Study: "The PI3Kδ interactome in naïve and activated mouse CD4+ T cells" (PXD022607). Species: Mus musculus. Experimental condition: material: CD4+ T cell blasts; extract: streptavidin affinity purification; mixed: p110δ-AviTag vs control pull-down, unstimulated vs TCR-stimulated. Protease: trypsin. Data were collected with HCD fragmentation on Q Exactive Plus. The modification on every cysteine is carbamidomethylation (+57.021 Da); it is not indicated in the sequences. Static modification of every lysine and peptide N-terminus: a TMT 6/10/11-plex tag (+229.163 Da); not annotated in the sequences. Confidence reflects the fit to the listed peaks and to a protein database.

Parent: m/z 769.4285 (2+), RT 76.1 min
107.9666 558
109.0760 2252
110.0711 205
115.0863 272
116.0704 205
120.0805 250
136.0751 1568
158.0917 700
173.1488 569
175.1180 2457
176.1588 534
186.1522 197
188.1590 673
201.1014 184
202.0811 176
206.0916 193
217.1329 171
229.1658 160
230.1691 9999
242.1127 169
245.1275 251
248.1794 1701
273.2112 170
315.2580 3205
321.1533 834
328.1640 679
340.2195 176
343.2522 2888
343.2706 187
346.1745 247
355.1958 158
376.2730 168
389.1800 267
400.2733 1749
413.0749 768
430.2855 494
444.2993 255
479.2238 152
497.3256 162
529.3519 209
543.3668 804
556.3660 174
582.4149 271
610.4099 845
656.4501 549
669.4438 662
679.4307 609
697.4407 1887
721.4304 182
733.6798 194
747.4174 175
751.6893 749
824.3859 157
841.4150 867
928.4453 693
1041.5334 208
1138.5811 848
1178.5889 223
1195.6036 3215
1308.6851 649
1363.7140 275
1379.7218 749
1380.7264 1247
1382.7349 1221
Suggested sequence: IGPLSPFTSAYR, firm
Modified residues: only the fixed ones
Formula: C69[13C]4H113N16[15N]O19
Theoretical neutral mass: 1536.8503 Da
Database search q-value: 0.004
What each peak is: F immonium (120.0805), Y immonium (136.0751), y1-NH3 (158.0917), y1 (175.1180), int PF-CO (217.1329), intact tag (230.1691), int PF (245.1275), a1 (315.2580), y2-NH3 (321.1533), int PFT-H2O (328.1640), b1 (343.2522), int PFT (346.1745), int GPLS (355.1958), b2 (400.2733), y4-NH3 (479.2238), b3 (497.3256), a4 (582.4149), b4 (610.4099), a5 (669.4438), b5-H2O (679.4307), b5 (697.4407), y7-NH3 (824.3859), y7 (841.4150), y8 (928.4453), y9 (1041.5334), y10 (1138.5811), y11 (1195.6036)